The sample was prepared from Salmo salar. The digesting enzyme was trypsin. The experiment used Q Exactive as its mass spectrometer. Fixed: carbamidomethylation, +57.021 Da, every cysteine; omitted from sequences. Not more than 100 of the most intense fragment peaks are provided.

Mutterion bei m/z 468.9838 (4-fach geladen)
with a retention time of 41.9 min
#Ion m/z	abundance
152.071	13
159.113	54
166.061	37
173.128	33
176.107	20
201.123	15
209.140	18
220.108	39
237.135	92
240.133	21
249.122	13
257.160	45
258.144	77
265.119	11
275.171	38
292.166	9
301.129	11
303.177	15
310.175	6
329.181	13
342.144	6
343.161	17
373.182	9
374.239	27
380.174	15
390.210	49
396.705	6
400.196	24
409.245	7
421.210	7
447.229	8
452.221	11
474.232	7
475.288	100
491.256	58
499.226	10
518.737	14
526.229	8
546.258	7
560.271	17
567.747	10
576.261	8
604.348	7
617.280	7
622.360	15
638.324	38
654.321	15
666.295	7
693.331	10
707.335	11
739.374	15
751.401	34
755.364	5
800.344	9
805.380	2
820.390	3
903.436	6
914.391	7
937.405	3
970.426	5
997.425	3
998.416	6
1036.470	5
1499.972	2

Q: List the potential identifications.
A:
- VHYKEYTDNTFTVQK, 0.99

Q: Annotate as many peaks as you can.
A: y2 +QK = 275.171, y3 +V = 374.239, y4 +T = 475.288, y5 +F = 622.360, y13^3 = 546.258, b2 +VH = 237.135, b3 +Y = 400.196, b6 +KEY = 820.390, b8 +TD = 1036.470, b8^2 = 518.737, y2-H2O = 257.160, y2-NH3 = 258.144, y5-H2O = 604.348, b7-H2O = 903.436, b7-H2O^2 = 452.221, b10-H2O^2 = 617.280, a2 = 209.140, internal-TVQ = 329.181, internal-YKE = 421.210

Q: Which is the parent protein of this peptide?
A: ferroxidase (cp, A0A1S3KL83), residues 465 to 479.

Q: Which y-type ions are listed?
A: y2, y3, y4, y5 and y13.

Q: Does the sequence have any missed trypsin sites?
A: missed=1; after K4.